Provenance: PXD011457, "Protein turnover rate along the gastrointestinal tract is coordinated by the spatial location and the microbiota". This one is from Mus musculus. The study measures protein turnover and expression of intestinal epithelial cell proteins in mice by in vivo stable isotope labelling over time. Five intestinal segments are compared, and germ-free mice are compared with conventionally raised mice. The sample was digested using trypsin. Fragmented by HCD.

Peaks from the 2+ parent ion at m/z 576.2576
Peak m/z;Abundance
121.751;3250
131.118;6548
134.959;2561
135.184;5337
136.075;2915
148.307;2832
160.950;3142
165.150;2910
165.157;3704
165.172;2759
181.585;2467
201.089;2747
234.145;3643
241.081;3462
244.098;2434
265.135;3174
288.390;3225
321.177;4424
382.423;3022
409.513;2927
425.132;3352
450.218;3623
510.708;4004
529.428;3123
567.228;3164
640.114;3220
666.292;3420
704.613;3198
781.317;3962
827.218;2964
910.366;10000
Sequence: IQEDSEESSK (0.99)
Modifications: none
Matched intensity: 30%
Cleavages seen: 6 of 9
Protein match: Solute carrier family 23 member 4 (Slc23a4, A0A0J9YUX7)
Neutral mass: 1150.501 Da
Order taken from the database: I1-Q2, S5-E6, S9-K10
Identified fragments:
- y2, 234.145
- y3, 321.177
- y4, 450.218
- y6, 666.292
- y7, 781.317
- y8, 910.366
- y9-H2O^2+, 510.708